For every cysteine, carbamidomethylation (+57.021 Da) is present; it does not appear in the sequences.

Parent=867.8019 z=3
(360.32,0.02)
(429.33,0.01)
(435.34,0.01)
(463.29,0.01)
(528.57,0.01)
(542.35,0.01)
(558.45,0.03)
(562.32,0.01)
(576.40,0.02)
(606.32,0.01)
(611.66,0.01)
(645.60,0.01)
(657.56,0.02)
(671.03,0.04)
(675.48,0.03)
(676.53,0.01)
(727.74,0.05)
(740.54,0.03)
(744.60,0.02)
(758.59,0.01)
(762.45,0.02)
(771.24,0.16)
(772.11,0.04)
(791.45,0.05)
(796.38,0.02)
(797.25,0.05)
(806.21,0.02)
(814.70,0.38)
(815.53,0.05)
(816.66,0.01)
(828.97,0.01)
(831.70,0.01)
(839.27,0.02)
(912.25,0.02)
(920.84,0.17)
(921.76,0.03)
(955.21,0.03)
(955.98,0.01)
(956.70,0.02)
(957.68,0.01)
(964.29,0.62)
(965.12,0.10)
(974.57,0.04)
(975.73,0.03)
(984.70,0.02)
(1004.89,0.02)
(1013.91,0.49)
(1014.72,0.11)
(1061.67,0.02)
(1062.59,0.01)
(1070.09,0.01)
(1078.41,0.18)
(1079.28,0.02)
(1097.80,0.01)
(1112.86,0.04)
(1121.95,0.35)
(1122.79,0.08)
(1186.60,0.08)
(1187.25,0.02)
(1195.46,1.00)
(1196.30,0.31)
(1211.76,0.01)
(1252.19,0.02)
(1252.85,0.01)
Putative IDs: {"VIFSEVSLVSSLENIQNQQNKPK": "high, 99%"}
Mods: none
Chemical formula: C114H189N31O38
Explained intensity: 72%
Bonds covered: 11 of 22
Protein match: DUF2714 domain-containing protein (mhp481, Q600H4)
Position in protein: 162-184
Precursor neutral mass: 2600.384 Da
Fragment matches:
* 576.40 = b5
* 671.03 = y11^2
* 675.48 = b6
* 676.53 = b6 13C
* 727.74 = y12^2
* 762.45 = b7
* 771.24 = y13^2
* 797.25 = y21^3
* 814.70 = y14^2
* 920.84 = y16^2
* 955.21 = y17-H2O^2
* 964.29 = y17^2
* 974.57 = b9
* 975.73 = b9 13C
* 984.70 = y8
* 1013.91 = y18^2
* 1078.41 = y19^2
* 1121.95 = y20^2
* 1195.46 = y21^2

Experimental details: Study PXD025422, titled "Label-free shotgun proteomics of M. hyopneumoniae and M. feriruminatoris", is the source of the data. Species in the dataset: Mesomycoplasma hyopneumoniae 232 and Mycoplasma feriruminatoris. Conditions of this sample: strain: 232; material: cells; medium: Hayflick medium without glucose with 0.5% sodium pyruvate; time: 48 h growth. Protease: trypsin. Peptides were fragmented with CID and the spectra were recorded on LTQ Orbitrap Velos. Expect fragment mass errors of up to 0.5 m/z.